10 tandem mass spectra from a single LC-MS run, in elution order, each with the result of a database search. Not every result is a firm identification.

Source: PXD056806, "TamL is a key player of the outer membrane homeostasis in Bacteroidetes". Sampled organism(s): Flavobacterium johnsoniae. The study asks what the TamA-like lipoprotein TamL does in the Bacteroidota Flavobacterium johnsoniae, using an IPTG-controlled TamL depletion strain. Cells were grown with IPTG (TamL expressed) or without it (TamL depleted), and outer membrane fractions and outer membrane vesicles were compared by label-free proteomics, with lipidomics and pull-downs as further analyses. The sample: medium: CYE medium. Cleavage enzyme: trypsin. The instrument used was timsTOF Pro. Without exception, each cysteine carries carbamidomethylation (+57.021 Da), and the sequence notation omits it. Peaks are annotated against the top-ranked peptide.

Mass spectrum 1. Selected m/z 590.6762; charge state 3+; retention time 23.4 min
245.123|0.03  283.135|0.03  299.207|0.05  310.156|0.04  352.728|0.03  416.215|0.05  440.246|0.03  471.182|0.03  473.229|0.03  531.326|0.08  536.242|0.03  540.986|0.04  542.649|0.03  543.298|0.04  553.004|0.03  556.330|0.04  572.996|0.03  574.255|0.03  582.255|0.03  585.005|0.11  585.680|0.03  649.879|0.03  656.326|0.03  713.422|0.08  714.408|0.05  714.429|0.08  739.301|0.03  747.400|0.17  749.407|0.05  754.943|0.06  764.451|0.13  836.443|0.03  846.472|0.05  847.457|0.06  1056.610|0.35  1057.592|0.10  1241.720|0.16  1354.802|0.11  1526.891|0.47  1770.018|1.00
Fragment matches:
1770.018,precursor
1526.891,y14
1056.610,y9
747.400,y6
1241.720,y11
1354.802,y12
585.005,precursor-NH3^3+
531.326,y4
713.422,y13^2+
754.943,y14-H2O^2+
416.215,b4
714.408,b7
846.472,y7
299.207,int IGK
Peptide call: DKTAIGKPLVSEEVRK
Estimated confidence: very strong
PTMs: none

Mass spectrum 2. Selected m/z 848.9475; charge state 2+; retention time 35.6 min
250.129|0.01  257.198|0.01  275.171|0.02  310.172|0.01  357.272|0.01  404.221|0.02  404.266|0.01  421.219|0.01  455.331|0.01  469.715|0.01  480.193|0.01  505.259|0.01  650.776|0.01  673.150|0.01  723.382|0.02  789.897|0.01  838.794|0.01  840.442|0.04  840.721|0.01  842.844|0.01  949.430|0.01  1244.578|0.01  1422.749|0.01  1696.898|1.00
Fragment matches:
1696.898,precursor
840.442,precursor-NH3^2+
275.171,y2
404.221,y3
455.331,b4
1422.749,b12
257.198,b2
505.259,y4
949.430,y8-NH3
Peptide call: KKVVEFQDFATEQK
Estimated confidence: strong
PTMs: none

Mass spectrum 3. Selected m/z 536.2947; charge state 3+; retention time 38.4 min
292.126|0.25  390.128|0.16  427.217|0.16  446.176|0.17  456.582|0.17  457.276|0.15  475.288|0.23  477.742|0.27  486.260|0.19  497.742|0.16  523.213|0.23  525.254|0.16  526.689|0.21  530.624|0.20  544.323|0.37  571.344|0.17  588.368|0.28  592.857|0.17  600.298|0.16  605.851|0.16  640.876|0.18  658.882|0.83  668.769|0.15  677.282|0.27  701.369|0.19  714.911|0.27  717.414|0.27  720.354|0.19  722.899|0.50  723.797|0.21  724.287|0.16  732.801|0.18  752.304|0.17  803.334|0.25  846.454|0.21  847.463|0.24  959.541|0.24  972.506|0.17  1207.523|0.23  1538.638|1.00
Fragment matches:
544.323,y9^2+
588.368,y5
717.414,y6
292.126,b2
959.541,y8
475.288,y4
846.454,y7
530.624,precursor-NH3^3+
571.344,y5-NH3
390.128,b3-NH3
457.276,y4-H2O
Peptide call: YQDIKLEELEAKK
Estimated confidence: very strong
PTMs: none

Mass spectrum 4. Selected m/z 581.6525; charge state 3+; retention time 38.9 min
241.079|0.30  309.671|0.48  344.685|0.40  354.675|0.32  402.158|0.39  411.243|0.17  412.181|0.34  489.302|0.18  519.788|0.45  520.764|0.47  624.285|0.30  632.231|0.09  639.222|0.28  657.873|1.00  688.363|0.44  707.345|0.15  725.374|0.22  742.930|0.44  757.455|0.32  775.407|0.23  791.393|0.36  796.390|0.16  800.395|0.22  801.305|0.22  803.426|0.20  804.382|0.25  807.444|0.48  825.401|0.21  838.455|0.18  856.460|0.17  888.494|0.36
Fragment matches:
657.873,y12^2+
807.444,y15^2+
688.363,y6
742.930,y14^2+
344.685,y6^2+
402.158,int SAEN
888.494,y8
241.079,b2-H2O
775.407,y7
Peptide call: EEGIKNALLSAENAKR
Estimated confidence: strong
PTMs: none

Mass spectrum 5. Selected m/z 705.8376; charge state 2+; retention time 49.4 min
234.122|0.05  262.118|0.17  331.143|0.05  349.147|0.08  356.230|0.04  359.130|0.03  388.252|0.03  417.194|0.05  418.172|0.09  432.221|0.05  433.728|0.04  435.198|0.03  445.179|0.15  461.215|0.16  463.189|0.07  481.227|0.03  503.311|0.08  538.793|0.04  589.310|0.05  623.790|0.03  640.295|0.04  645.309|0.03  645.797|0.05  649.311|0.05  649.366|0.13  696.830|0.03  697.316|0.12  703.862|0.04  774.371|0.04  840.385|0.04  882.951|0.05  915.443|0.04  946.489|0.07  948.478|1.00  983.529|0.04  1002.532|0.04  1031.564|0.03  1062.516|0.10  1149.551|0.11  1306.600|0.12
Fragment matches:
948.478,y8
262.118,b2
445.179,b4-H2O
649.366,y5
697.316,precursor-NH3^2+
1149.551,y10
1062.516,y9
349.147,b3
463.189,b4
331.143,b3-H2O
234.122,a2
640.295,y11-NH3^2+
435.198,a4
388.252,y3
696.830,precursor-H2O^2+
Peptide call: NFSNPSDFNLQK
Estimated confidence: strong
PTMs: none

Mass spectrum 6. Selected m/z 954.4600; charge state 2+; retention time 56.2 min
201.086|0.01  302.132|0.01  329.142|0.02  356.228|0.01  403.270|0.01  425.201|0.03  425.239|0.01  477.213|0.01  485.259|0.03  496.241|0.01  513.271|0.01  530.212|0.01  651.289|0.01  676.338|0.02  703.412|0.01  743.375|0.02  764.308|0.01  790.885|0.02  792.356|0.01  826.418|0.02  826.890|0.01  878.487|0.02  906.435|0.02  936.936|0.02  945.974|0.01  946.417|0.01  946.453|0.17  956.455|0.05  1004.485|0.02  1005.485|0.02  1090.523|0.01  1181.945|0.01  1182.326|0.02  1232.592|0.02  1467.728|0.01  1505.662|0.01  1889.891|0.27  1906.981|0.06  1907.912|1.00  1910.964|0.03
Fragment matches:
425.201,b4-NH3
1005.485,y8 13C
676.338,b6
329.142,b3
1004.485,y8
1232.592,y10
496.241,b5-NH3
513.271,b5
1090.523,b10
1505.662,b13
403.270,y3
Peptide call: QEALAYDLGEDWNQKK
Estimated confidence: strong
PTMs: none

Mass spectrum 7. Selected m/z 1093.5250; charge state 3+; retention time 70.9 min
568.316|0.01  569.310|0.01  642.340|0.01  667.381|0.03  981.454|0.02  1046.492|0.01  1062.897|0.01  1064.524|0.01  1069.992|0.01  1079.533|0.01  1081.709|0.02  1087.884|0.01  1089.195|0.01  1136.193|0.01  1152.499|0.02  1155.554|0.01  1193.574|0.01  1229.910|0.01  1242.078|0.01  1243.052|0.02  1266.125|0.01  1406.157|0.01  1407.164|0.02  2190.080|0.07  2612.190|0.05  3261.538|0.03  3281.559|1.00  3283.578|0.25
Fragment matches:
2612.190,y24
667.381,b7
1242.078,y23^2+
1406.157,b27-H2O^2+
568.316,b6
Peptide call: GPVSQVVEEDNSVYNTAGIEVKPDFPGGMDK
Estimated confidence: weak

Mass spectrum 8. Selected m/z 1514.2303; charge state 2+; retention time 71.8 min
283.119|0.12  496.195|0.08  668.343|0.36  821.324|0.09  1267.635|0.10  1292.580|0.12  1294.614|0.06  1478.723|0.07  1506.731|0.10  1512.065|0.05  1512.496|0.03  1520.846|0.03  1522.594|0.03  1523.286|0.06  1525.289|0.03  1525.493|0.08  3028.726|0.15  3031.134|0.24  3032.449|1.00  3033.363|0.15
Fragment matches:
668.343,y5
1292.580,b12
821.324,b7
Peptide call: DANGHYYGISTIVTQENTNPLAYTQTR
Estimated confidence: weak

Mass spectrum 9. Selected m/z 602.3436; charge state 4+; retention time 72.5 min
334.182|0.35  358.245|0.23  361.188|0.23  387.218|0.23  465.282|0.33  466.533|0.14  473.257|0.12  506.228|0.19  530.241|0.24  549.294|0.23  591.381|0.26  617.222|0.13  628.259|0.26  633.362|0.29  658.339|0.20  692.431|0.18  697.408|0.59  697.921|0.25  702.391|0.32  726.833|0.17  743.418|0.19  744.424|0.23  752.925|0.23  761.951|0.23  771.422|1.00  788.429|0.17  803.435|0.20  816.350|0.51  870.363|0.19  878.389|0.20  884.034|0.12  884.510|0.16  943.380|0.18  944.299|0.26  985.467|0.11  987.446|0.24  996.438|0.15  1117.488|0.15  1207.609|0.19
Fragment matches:
771.422,b7
697.408,y13^2+
465.282,y13^3+
702.391,y6
591.381,int PPIGII
752.925,y14-H2O^2+
658.339,b6
803.435,y7
884.510,b8
Peptide call: KITEADLIEPPIGIITENGVRK
Estimated confidence: weak
Other contenders: KITEADLIEPPIGLITENGVRK (weak)

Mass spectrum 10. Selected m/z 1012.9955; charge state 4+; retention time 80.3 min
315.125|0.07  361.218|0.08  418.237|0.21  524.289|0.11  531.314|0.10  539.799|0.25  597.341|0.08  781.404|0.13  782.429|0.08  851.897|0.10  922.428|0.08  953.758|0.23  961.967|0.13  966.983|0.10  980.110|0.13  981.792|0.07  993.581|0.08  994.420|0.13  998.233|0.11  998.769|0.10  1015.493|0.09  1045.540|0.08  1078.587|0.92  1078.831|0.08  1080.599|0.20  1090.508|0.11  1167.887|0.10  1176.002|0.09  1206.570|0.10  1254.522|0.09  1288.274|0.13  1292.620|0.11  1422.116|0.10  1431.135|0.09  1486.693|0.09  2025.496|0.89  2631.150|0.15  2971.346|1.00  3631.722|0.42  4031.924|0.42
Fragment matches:
2971.346,b27
1078.587,y10
3631.722,b33
539.799,y10^2+
418.237,y4
2631.150,b24
361.218,y3
1045.540,y27^3+
315.125,b4-H2O
Peptide call: TSSGSGSGFFDQHFSQPFSVKDNWNILPSLSYIGVSR
Estimated confidence: weak